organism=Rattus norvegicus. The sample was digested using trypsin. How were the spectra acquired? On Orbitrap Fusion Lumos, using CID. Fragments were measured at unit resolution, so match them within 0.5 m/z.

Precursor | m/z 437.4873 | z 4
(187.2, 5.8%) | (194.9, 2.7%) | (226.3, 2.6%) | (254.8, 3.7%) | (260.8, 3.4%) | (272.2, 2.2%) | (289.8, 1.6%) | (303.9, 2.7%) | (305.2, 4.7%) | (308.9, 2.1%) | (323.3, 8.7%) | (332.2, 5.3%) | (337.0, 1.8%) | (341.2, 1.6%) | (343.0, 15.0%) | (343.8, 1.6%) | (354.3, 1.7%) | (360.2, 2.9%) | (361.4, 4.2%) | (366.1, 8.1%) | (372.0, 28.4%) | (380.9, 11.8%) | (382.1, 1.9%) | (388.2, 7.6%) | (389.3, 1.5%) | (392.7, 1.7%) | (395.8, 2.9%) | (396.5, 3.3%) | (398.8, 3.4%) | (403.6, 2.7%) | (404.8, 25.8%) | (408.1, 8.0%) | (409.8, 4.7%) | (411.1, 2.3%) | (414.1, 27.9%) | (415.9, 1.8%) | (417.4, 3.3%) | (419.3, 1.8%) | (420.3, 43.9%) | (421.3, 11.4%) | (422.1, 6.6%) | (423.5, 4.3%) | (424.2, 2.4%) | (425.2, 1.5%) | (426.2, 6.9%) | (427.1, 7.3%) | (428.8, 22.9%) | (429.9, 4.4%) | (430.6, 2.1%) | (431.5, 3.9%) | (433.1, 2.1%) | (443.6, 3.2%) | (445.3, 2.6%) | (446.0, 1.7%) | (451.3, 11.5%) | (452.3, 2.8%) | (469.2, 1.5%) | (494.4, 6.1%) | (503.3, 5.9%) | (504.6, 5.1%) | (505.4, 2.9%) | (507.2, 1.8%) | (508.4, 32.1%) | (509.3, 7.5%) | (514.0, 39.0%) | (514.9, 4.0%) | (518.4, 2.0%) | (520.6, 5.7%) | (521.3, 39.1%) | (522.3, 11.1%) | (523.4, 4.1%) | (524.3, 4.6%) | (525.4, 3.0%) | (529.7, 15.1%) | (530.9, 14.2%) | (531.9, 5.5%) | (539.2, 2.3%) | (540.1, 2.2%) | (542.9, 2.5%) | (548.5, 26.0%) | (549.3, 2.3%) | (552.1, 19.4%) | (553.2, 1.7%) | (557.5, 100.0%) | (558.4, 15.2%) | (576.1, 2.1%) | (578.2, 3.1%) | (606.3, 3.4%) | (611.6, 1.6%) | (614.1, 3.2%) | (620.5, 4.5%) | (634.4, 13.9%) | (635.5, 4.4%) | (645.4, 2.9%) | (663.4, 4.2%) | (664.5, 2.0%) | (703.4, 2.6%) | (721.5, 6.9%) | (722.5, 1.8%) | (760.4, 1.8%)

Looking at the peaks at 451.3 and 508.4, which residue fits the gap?
Taking the difference yields 57.1, in agreement with glycine (G), residue mass 57.0.

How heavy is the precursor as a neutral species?
1745.920 Da, where the mass equals 4 times (m/z − 1.00728).

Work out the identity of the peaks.
323.3 = y3(2+); 343.0 = y6(3+); 372.0 = y7(3+); 380.9 = y4(2+); 414.1 = b8(3+); 420.3 = b1; 421.3 = b1 13C; 451.3 = y1; 452.3 = y1 13C; 503.3 = b2-H2O; 508.4 = y2; 509.3 = y2 13C; 514.0 = y6(2+); 521.3 = b2; 522.3 = b2 13C; 548.5 = y7-H2O(2+); 552.1 = b7(2+); 557.5 = y7(2+); 634.4 = b3; 635.5 = b3 13C; 645.4 = y3; 703.4 = b4-H2O; 721.5 = b4; 722.5 = b4 13C

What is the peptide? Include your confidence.
1. [+304.2071]-DTLSHEDHGK[+304.2071], probability 99%

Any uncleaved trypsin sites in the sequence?
Missed sites: 0.

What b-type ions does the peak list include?
b1, b2, b3, b4, b7 and b8.

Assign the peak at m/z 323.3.
You are looking at y3(2+) at m/z 323.3, which corresponds to the last 3 residues (HGK), charge 2+.